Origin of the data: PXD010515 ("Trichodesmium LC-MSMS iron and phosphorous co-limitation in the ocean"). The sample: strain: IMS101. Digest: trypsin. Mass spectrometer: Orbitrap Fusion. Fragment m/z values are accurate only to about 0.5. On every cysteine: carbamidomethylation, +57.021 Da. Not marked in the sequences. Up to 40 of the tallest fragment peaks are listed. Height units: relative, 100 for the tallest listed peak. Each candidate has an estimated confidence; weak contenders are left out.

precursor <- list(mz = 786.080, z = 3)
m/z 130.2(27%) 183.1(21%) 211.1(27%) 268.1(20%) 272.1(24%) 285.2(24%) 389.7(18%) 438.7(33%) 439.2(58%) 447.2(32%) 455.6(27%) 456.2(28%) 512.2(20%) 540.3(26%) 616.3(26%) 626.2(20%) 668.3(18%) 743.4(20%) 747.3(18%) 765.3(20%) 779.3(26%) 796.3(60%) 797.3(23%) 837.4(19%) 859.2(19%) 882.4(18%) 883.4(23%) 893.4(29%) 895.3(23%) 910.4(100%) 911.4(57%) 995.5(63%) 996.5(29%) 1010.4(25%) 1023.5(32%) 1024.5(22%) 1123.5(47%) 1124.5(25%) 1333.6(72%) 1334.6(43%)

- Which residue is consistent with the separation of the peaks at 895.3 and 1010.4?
  The residue mass of aspartate (D) is 115.0, which matches the gap of 115.1.

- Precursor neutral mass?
  2355.218 Da = 3 × (m/z − 1.00728).

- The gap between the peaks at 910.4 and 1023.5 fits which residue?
  The gap equals 113.1 and corresponds to leucine or isoleucine (L/I), which has a residue mass of 113.1.

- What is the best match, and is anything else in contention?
  QRPNWNNIPLLDVQQMYVK
Match probability: 0.99

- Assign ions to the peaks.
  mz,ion
910.4,b7
1333.6,y11
995.5,a8
796.3,y6 or b6
911.4,b7+i
1123.5,y9
1334.6,y11+i
1023.5,b8
893.4,b7-NH3
456.2,b7²⁺
540.3,y4
779.3,b6-NH3 or y6-NH3
1124.5,y9+i
1010.4,y8
285.2,b2
895.3,y7
1024.5,b8+i
268.1,b2-NH3
512.2,b8²⁺
743.4,y18³⁺
668.3,y5
882.4,a7

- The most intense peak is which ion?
  At m/z 910.4 the ion is b7, which denotes the first 7 residues (QRPNWNN), charge 1+.

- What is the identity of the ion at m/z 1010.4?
  Identity of m/z 1010.4: y8 - the last 8 residues (DVQQMYVK), charge 1+.

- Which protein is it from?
  chorismate mutase (Tery_2493, Q111X4), residues 66 to 84.